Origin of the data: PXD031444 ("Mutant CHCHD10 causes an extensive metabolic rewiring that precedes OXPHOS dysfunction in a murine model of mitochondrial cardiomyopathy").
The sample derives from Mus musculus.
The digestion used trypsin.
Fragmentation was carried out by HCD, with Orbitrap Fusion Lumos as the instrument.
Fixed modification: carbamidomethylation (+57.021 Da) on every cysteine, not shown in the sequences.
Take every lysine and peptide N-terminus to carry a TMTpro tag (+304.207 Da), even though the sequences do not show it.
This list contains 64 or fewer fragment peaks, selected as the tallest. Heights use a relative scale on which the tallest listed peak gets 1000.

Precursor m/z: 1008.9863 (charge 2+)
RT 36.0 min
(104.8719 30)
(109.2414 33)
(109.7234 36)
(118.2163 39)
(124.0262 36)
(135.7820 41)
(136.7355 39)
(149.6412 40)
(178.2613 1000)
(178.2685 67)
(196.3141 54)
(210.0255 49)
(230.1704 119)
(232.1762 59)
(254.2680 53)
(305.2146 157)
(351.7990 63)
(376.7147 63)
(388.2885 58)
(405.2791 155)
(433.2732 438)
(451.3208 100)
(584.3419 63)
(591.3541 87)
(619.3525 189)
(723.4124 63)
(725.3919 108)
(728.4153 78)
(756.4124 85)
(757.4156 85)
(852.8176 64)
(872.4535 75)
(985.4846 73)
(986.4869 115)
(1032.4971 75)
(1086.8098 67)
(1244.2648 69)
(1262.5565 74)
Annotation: {"451.3208": "y1", "725.3919": "y3", "872.4535": "y4", "1032.4971": "y5", "433.2732": "b1", "619.3525": "b2", "756.4124": "b3", "985.4846": "b5", "405.2791": "a1", "591.3541": "a2", "728.4153": "a3", "305.2146": "intact tag"}
Candidates, best first:
1) QWHNDCFNCK (confident)
PTMs: only the fixed ones; Calculated monoisotopic mass: 2015.9591 Da; Precursor error: -0.5 ppm; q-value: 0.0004; Protein: Four and a half LIM domains protein 2 (Fhl2, O70433); Neutral mass: 2015.958 Da; Residues whose order the peaks leave open: N4-D5, N8-C9